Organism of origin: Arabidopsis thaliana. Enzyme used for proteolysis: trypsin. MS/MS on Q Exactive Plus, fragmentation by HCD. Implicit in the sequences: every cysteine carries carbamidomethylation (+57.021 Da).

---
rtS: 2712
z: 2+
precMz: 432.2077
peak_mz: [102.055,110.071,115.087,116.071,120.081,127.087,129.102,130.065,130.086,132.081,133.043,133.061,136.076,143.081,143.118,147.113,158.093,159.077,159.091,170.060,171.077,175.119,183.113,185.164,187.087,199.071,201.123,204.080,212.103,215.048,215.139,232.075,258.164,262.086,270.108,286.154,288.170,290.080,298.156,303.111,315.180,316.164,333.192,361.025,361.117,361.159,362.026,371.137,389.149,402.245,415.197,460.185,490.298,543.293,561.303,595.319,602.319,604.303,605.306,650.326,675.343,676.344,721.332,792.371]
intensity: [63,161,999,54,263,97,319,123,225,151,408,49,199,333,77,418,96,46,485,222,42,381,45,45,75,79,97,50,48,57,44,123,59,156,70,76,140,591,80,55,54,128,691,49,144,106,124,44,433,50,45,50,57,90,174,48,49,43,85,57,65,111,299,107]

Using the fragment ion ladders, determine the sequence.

The precursor has m/z 432.2077 and charge 2+, which gives a neutral mass of 862.401 Da.

y series from the C-terminal end, starting value H2O + H+ (19.018):
y1 147.113: +128.095 = K
y2 333.192: +186.079 = W
y4 561.303: +228.111 = perhaps D + L/I, or E + V, or M + P (order unknown)
y5 721.332: +160.029 = C(+57.02)
y6 792.371: +71.039 = A
Remaining mass between the last y ion and MH+: 71.04 = A

Here is the b series, read from the N-terminus and starting from a proton (1.007):
b2 143.081: +142.074 = possibly A + A
b3 303.111: +160.030 = C(+57.02)

Putting the steps together: AAC[gap 228.111]WK. This is not a full sequence.

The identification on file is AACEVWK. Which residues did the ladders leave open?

- EV: calculated 228.111, observed 228.111
The whole peptide comes to 862.401 Da, against 862.401 measured.

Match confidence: 98%
Matched peaks: Imm-E (102.06), a2 (115.09), y1-H2O (129.10), y1-NH3 (130.09), Imm-C(cam) (133.04), b2 (143.08), y1 (147.11), Imm-W (159.09), b3 (303.11), y2-H2O (315.18), y2-NH3 (316.16), y2 (333.19), int. ACE (361.12), int. CEV-H2O (371.14), int. CEV (389.15), int. EVW (415.20), int. ACEV (460.19), y4-H2O (543.29), y4 (561.30), y5 (721.33), y6 (792.37)